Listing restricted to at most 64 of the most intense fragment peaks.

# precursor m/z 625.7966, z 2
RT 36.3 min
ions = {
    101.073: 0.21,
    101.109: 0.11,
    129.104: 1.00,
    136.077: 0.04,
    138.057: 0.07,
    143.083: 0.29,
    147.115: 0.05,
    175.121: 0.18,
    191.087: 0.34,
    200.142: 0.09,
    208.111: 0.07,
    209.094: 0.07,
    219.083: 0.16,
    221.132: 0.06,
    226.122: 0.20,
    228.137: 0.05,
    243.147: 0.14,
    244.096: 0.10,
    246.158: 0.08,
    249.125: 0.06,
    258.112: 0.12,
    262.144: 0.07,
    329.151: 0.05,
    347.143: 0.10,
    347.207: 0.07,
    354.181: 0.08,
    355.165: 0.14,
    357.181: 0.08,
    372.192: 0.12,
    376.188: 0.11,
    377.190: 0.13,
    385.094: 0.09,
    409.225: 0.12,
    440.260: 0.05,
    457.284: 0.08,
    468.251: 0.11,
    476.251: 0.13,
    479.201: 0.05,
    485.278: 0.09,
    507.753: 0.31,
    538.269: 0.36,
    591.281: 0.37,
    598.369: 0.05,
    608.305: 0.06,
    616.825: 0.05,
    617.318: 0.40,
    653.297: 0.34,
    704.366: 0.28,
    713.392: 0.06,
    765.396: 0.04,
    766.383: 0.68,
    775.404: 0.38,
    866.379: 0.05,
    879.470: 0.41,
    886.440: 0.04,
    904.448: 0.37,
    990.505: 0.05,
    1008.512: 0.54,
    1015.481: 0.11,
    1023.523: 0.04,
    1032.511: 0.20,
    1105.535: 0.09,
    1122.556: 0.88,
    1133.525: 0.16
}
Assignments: 175.121 y1; 246.158 y2; 347.207 y3; 476.251 y4; 591.281 y5; 704.366 y6; 775.404 y7; 904.448 y8; 1032.511 y9; 219.083 b2; 347.143 b3; 886.440 y8-H2O; 1015.481 y9-NH3; 507.753 y9-H2O^2; 191.087 a2; 329.151 internal QEA; 101.073 Imm-Q
Suggested sequence: SMQEAIDETAR, 0.99
Elemental formula: C49H83N15O21S
Theoretical neutral mass: 1249.5609 Da
Share of listed intensity explained: 30%
Cleavages seen: 9 of 10
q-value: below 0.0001
Measured neutral mass: 1249.579 Da
Stretches of unproven order: S1-M2

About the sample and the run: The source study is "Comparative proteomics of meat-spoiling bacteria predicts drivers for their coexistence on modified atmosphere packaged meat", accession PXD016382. The sample: material: bacterial cells; medium: meat simulation medium; time: exponential growth phase. Protein digestion was performed with trypsin. Tandem mass spectra were obtained on Q Exactive HF-X by means of HCD fragmentation.